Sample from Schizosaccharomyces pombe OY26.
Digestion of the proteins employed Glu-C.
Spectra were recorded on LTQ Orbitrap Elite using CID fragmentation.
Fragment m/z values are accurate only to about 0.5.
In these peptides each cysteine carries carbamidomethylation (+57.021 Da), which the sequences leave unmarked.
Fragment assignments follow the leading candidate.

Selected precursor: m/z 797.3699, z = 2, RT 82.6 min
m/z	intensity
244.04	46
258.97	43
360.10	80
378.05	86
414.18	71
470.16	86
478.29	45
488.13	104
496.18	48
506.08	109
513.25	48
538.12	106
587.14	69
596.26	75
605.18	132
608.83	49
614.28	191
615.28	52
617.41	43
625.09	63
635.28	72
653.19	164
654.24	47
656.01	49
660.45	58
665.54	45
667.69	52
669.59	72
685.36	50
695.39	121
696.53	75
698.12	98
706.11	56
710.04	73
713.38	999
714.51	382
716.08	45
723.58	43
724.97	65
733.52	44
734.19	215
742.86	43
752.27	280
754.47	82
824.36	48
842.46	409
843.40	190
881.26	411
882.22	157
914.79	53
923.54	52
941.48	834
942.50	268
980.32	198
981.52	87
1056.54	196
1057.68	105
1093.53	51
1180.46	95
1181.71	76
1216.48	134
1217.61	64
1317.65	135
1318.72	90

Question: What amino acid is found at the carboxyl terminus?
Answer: Glutamate [E].

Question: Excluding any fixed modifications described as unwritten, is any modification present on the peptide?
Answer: No, none to report.

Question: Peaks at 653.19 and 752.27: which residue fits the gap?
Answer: The spacing of 99.08 matches valine (V), whose residue mass is 99.07.

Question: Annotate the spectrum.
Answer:
y3: 378.05
y4: 538.12
y5: 653.19
y6: 752.27
y7: 881.26
y8: 980.32
y9: 1093.53
y10: 1180.46
b2: 244.04
b4: 414.18
b6: 614.28
b7: 713.38
b8: 842.46
b9: 941.48
b10: 1056.54
b11: 1216.48
b12: 1317.65
y2-H2O: 258.97
y3-H2O: 360.10
y6-H2O: 734.19
b6-H2O: 596.26
b7-H2O: 695.39
b8-H2O: 824.36
b9-H2O: 923.54
a7: 685.36
b6 isotope: 615.28
y5 isotope: 654.24
b7 isotope: 714.51
b8 isotope: 843.40
y7 isotope: 882.22
b9 isotope: 942.50
b10 isotope: 1057.68
b11 isotope: 1217.61
b12 isotope: 1318.72

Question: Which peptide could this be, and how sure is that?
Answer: KDGISLVEVDCTEE, firm, 99%

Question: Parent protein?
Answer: Putative protein disulfide-isomerase C1F5.02 (SPAC1F5.02, Q10057), residues 70 to 83.

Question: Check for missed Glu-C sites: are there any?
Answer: Missed sites: 2, after E8 and E13.

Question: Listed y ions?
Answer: y3, y4, y5, y6, y7, y8, y9 and y10.

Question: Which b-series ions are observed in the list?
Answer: b2, b4, b6, b7, b8, b9, b10, b11 and b12.